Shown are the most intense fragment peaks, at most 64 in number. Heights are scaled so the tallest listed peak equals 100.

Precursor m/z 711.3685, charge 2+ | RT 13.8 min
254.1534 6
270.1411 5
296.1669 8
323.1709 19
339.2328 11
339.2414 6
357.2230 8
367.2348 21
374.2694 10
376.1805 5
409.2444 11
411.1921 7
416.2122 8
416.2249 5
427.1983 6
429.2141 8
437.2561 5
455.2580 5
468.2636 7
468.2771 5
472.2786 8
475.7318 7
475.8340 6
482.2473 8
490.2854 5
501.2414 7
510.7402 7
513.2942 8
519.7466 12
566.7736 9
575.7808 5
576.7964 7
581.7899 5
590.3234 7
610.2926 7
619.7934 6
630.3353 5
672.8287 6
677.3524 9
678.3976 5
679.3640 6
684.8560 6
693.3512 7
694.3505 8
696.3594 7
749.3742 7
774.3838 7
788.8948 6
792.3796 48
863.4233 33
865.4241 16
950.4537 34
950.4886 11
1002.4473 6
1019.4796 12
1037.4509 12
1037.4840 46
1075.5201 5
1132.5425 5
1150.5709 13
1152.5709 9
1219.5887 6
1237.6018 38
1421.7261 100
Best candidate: ALSLSSADSTDAKR
Reliability: almost certain
Chemical formula: C57H100N18O24
Monoisotopic mass: 1420.7158 Da
Error: +4.7 ppm
Bond coverage: 8 of 13
From protein: Protein PRRC2B (Prrc2b, Q7TPM1)
Location: 413-426
Neutral mass: 1420.722 Da
Fragment assignments:
254.1534 6 b3-H2O
270.1411 5 unknown
296.1669 8 unknown
323.1709 19 unknown
339.2328 11 unknown
339.2414 6 unknown
357.2230 8 y3-NH3
367.2348 21 b4-H2O
374.2694 10 unknown
376.1805 5 unknown
409.2444 11 unknown
411.1921 7 unknown
416.2122 8 internal TDAK
416.2249 5 unknown
427.1983 6 unknown
429.2141 8 unknown
437.2561 5 unknown
455.2580 5 unknown
468.2636 7 unknown
468.2771 5 unknown
472.2786 8 b5
475.7318 7 y9++
475.8340 6 unknown
482.2473 8 unknown
490.2854 5 unknown
501.2414 7 unknown
510.7402 7 y10-NH3++
513.2942 8 unknown
519.7466 12 unknown
566.7736 9 y11-H2O++
575.7808 5 y11++
576.7964 7 unknown
581.7899 5 unknown
590.3234 7 y5
610.2926 7 y12-H2O++
619.7934 6 unknown
630.3353 5 b7
672.8287 6 unknown
677.3524 9 y6
678.3976 5 unknown
679.3640 6 unknown
684.8560 6 unknown
693.3512 7 unknown
694.3505 8 unknown
696.3594 7 unknown
749.3742 7 unknown
774.3838 7 y7-H2O
788.8948 6 unknown
792.3796 48 y7
863.4233 33 y8
865.4241 16 unknown
950.4537 34 y9
950.4886 11 unknown
1002.4473 6 unknown
1019.4796 12 y10-H2O
1037.4509 12 unknown
1037.4840 46 y10
1075.5201 5 unknown
1132.5425 5 y11-H2O
1150.5709 13 y11
1152.5709 9 unknown
1219.5887 6 y12-H2O
1237.6018 38 y12
1421.7261 100 parent

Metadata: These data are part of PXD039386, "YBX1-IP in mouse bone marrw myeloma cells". Organism: Mus musculus. Sample details: material: bone marrow myeloma cells; treatment: immunoprecipitation with anti-YBX1 antibody; extract: YBX1 immunoprecipitate, in-gel trypsin digest. Protease used: trypsin. Instrument: Q Exactive HF; fragmentation: CID.